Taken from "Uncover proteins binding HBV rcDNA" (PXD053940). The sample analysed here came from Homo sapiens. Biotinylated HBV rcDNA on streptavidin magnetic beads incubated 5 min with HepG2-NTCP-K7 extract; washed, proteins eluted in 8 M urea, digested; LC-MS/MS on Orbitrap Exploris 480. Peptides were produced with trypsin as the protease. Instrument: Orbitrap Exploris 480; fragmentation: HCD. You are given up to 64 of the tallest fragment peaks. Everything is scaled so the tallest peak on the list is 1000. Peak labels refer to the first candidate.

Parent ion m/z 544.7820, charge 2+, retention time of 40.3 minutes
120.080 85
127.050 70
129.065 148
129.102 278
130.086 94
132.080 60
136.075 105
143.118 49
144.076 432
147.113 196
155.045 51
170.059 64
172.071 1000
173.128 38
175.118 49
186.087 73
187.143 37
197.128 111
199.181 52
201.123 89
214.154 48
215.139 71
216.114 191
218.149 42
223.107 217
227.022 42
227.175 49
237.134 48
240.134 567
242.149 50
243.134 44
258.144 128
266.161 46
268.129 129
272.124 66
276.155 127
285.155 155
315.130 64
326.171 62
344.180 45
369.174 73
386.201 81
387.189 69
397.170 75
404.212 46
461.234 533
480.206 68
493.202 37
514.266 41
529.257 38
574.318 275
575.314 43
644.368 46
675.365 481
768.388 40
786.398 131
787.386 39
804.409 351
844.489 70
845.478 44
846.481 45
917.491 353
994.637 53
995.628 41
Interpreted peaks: 147.113 y1, 276.155 y2, 404.212 y3, 461.234 y4, 574.318 y5, 675.365 y6, 804.409 y7, 917.491 y8, 172.071 b1, 285.155 b2, 129.102 y1-18, 130.086 y1-17, 258.144 y2-18, 387.189 y3-17, 786.398 y7-18, 787.386 y7-17, 268.129 b2-17, 397.170 b3-17, 144.076 a1, 386.201 a3, 186.087 int(GQ), 187.143 int(TL-28), 197.128 int(TL-18), 215.139 int(TL), 243.134 int(LE), 315.130 int(GQE), 326.171 int(LET-18), 344.180 int(LET)
Peptide candidates:
1. (carb)-QLETLGQEK - 80%